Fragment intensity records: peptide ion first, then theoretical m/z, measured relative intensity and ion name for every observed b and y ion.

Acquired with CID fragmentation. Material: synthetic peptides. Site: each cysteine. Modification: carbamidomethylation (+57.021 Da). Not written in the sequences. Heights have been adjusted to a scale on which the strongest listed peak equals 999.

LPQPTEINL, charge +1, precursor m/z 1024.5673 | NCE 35
339.203 43 b3
359.229 8 y3
436.255 9 b4
488.271 15 y4
537.303 67 b5
589.319 10 y5
666.346 483 b6
686.372 999 y6
779.430 588 b7
814.430 109 y7
893.473 361 b8
911.483 309 y8

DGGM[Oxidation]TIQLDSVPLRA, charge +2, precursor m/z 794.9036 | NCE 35
230.077 5 b3
246.156 13 y2
359.240 13 y3
377.113 8 b4
379.214 1 y7(2+)
456.293 999 y4
478.160 39 b5
555.361 85 y5
556.327 53 y10(2+)
591.244 77 b6
642.393 101 y6
680.369 48 y12(2+)
719.303 103 b7
737.390 150 y14(2+)
750.380 934 b14(2+)
757.420 175 y7
832.387 93 b8
870.504 121 y8
947.414 89 b9
998.563 252 y9
1034.446 42 b10
1111.647 59 y10
1133.514 391 b11
1212.695 53 y11
1230.567 5 b12
1343.651 25 b13
1359.730 7 y12

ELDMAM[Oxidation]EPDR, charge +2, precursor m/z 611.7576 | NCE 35
175.119 19 y1
243.134 64 b2
290.146 13 y2
332.142 10 y5(2+)
358.161 581 b3
367.661 25 y6(2+)
387.199 999 y3
433.181 122 y7(2+)
489.201 60 b4
490.694 264 y8(2+)
516.241 846 y4
547.236 37 y9(2+)
560.238 93 b5
663.277 739 y5
707.274 99 b6
734.314 860 y6
836.316 108 b7
865.354 168 y7
933.369 7 b8
980.381 381 y8
1048.396 26 b9
1093.465 6 y9

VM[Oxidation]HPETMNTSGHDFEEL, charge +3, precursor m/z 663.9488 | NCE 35
241.115 15 b4(2+)
247.111 9 b2
261.145 138 y2
356.160 18 b6(2+)
384.170 50 b3
390.187 49 y3
395.174 2 y6(2+)
421.680 37 b7(2+)
423.685 3 y7(2+)
467.201 14 y8(2+)
478.702 111 b8(2+)
481.223 4 b4
517.725 28 y9(2+)
537.255 12 y4
572.742 122 b10(2+)
574.746 71 y10(2+)
601.252 2 b11(2+)
610.265 33 b5
640.267 14 y11(2+)
652.282 999 y5
669.782 5 b12(2+)
690.790 13 y12(2+)
711.313 29 b6
789.341 3 y6
803.838 64 y14(2+)
842.354 85 b7
846.363 110 y7
872.368 30 y15(2+)
933.395 143 y8
956.396 30 b8
1034.443 42 y9
1057.444 18 b9
1148.485 36 y10
1201.498 5 b11
1279.526 2 y11

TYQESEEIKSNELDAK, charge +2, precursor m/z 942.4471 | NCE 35
265.118 8 b2
333.177 91 y3
393.177 72 b3
446.261 140 y4
509.282 10 y9(2+)
522.219 109 b4
575.304 81 y5
598.278 2 b10(2+)
609.251 34 b5
638.325 11 y11(2+)
655.299 12 b11(2+)
681.841 62 y12(2+)
689.346 196 y6
719.820 15 b12(2+)
738.294 71 b6
746.362 134 y13(2+)
776.362 999 b13(2+)
776.378 999 y7
810.392 389 y14(2+)
833.876 49 b14(2+)
867.337 227 b7
869.394 55 b15(2+)
891.923 144 y15(2+)
904.473 941 y8
980.421 241 b8
1017.557 509 y9
1108.516 28 b9
1146.600 430 y10
1195.548 99 b10
1275.643 262 y11
1309.591 62 b11
1362.675 466 y12
1438.633 145 b12
1491.717 213 y13
1551.717 70 b13
1619.776 45 y14
1666.744 628 b14
1737.781 69 b15

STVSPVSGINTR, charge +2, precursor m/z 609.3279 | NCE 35
175.119 21 y1
189.087 34 b2
276.167 51 y2
288.155 48 b3
324.177 6 y6(2+)
375.187 267 b4
390.210 134 y3
422.238 400 y8(2+)
465.754 324 y9(2+)
472.240 46 b5
503.294 88 y4
515.288 295 y10(2+)
560.315 198 y5
571.309 107 b6
647.347 222 y6
658.341 55 b7
715.362 55 b8
746.416 52 y7
828.446 46 b9
843.468 999 y8
930.500 469 y9
942.489 47 b10
1029.569 80 y10
1043.537 71 b11

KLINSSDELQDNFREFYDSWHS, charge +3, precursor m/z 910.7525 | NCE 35
316.127 2 y5(2+)
322.192 6 b6(2+)
355.270 44 b3
429.188 20 y3
444.227 2 b8(2+)
469.313 15 b4
471.193 4 y7(2+)
516.220 152 y4
556.345 22 b5
622.312 13 b11(2+)
631.247 38 y5
643.377 21 b6
679.333 9 b12(2+)
687.299 16 y10(2+)
744.321 240 y11(2+)
752.868 11 b13(2+)
758.404 127 b7
794.310 49 y6
801.834 35 y12(2+)
830.918 53 b14(2+)
865.863 45 y13(2+)
887.447 77 b8
895.439 50 b15(2+)
922.405 40 y14(2+)
941.379 23 y7
968.974 77 b16(2+)
986.927 190 y15(2+)
1000.531 27 b9
1044.440 68 y16(2+)
1050.505 83 b17(2+)
1070.421 29 y8
1087.956 175 y17(2+)
1108.019 773 b18(2+)
1128.589 36 b10
1131.472 197 y18(2+)
1151.535 188 b19(2+)
1188.494 368 y19(2+)
1226.522 68 y9
1243.616 149 b11
1244.574 999 b20(2+)
1245.036 999 y20(2+)
1301.578 274 y21(2+)
1357.659 3 b12
1373.591 9 y10
1487.634 19 y11
1504.728 1 b13
1602.661 15 y12
1660.829 13 b14
1730.719 10 y13
1789.871 1 b15
1843.803 2 y14
1972.846 4 y15